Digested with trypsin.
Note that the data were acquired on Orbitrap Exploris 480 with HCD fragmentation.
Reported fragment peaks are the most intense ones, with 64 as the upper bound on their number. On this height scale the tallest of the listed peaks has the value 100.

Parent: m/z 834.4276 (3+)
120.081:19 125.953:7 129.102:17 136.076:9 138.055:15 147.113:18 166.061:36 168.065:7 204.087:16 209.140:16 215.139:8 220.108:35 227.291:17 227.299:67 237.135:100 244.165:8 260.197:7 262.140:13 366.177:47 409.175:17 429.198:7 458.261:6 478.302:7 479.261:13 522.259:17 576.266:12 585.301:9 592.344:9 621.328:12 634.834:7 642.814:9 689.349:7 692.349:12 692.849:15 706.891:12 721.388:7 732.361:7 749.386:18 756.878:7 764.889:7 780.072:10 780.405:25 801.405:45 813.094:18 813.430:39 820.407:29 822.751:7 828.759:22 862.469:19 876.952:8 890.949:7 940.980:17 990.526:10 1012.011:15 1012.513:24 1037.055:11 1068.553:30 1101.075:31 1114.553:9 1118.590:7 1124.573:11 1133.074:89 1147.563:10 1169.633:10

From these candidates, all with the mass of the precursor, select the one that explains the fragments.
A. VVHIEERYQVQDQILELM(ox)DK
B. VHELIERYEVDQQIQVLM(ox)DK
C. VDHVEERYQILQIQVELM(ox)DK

B, i.e. VHELIERYEVDQQIQVLM(ox)DK.

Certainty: firm
Annotated peaks: y1-H2O 129.102, Y immonium 136.076, y1 147.113, a2 209.140, b2 237.135, y2 262.140, b3 366.177, y3 409.175, y4-CH4SO 458.261, b4 479.261, y4 522.259, b9²⁺ 585.301, b5 592.344, y5 621.328, b10²⁺ 634.834, b11²⁺ 692.349, b11²⁺ isotope 692.849, b6 721.388, y6-NH3 732.361, y6 749.386, y19³⁺ 801.405, parent-CH4SO³⁺ 813.094, parent-CH4SO³⁺ isotope 813.430, b13²⁺ 820.407, parent-NH3³⁺ 828.759, y7 862.469, b14²⁺ 876.952, y14²⁺ 890.949, b15²⁺ 940.980, y8 990.526, y16²⁺ 1012.011, y16²⁺ isotope 1012.513, y17²⁺ 1068.553, y18-CH4SO²⁺ 1101.075, y9 1118.590, y18²⁺ 1133.074